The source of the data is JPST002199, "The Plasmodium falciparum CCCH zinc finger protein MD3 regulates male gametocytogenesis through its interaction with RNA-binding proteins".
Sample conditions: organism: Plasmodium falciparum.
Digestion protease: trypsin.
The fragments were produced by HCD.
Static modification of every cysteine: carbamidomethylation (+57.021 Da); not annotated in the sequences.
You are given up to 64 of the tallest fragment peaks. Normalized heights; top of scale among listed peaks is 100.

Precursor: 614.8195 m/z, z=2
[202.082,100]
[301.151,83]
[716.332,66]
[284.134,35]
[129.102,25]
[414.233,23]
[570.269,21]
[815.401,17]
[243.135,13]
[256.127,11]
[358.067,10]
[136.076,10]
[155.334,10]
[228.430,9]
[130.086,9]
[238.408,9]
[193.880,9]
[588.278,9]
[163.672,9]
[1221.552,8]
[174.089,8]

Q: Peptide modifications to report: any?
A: Modifications to report: none.

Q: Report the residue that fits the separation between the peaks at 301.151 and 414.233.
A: Spacing 113.082 -> leucine or isoleucine (L/I), residue mass 113.084.

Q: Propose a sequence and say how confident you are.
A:
#1 SNVLVPSTFHQ (secure)

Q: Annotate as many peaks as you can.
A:
a2 174.089
b2 202.082
y2 284.134
b3 301.151
b4 414.233
int PSTFH 570.269
y6 716.332
y7 815.401

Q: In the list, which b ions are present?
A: b2, b3 and b4.

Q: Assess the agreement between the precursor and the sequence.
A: theoretical_mz=614.8197; error=-0.3 ppm.

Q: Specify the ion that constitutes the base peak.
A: The ion at m/z 202.082 is b2, corresponding to the first 2 residues (SN), charge 1+.